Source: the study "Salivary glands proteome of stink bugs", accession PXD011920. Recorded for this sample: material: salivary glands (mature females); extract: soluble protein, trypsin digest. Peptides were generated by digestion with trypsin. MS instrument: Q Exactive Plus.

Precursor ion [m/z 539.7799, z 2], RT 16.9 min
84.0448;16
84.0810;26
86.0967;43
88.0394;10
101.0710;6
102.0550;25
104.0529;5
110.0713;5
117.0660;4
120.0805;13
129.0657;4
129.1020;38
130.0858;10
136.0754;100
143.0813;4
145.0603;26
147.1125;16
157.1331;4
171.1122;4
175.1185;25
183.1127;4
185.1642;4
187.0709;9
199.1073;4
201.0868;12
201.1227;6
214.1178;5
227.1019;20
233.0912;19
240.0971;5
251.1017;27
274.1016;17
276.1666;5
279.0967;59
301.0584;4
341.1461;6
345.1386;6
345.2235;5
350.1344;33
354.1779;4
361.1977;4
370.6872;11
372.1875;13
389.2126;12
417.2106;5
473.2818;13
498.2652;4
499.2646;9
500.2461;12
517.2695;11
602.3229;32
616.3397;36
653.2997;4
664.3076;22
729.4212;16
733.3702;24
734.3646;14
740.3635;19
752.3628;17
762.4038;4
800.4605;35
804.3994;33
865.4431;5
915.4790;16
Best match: YDALVQQNK - almost certain, 99%
Modifications: none
Elemental formula: C47H75N13O16
Theoretical neutral mass: 1077.5455 Da
Precursor mass error: -0.2 ppm
Share of listed intensity explained: 55%
Backbone bonds with an ion: 7 of 8
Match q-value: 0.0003
Observed mass: 1077.545 Da
Order not fixed by the main ion series: Q7-N8
Peaks accounted for:
84.0448;16 [imm Q-NH3]
84.0810;26 [imm K-NH3]
86.0967;43 [imm L/I]
88.0394;10 [imm D]
101.0710;6 [imm Q]
102.0550;25 [?]
104.0529;5 [?]
110.0713;5 [?]
117.0660;4 [?]
120.0805;13 [?]
129.0657;4 [?]
129.1020;38 [y1-H2O]
130.0858;10 [y1-NH3]
136.0754;100 [imm Y]
143.0813;4 [?]
145.0603;26 [?]
147.1125;16 [y1]
157.1331;4 [?]
171.1122;4 [?]
175.1185;25 [?]
183.1127;4 [?]
185.1642;4 [?]
187.0709;9 [int DA]
199.1073;4 [?]
201.0868;12 [?]
201.1227;6 [?]
214.1178;5 [?]
227.1019;20 [?]
233.0912;19 [?]
240.0971;5 [?]
251.1017;27 [a2]
274.1016;17 [?]
276.1666;5 [?]
279.0967;59 [b2]
301.0584;4 [?]
341.1461;6 [?]
345.1386;6 [?]
345.2235;5 [?]
350.1344;33 [b3]
354.1779;4 [?]
361.1977;4 [?]
370.6872;11 [?]
372.1875;13 [y3-NH3]
389.2126;12 [y3]
417.2106;5 [?]
473.2818;13 [?]
498.2652;4 [?]
499.2646;9 [y4-H2O]
500.2461;12 [y4-NH3]
517.2695;11 [y4]
602.3229;32 [?]
616.3397;36 [y5]
653.2997;4 [?]
664.3076;22 [?]
729.4212;16 [y6]
733.3702;24 [?]
734.3646;14 [?]
740.3635;19 [?]
752.3628;17 [?]
762.4038;4 [?]
800.4605;35 [y7]
804.3994;33 [?]
865.4431;5 [?]
915.4790;16 [y8]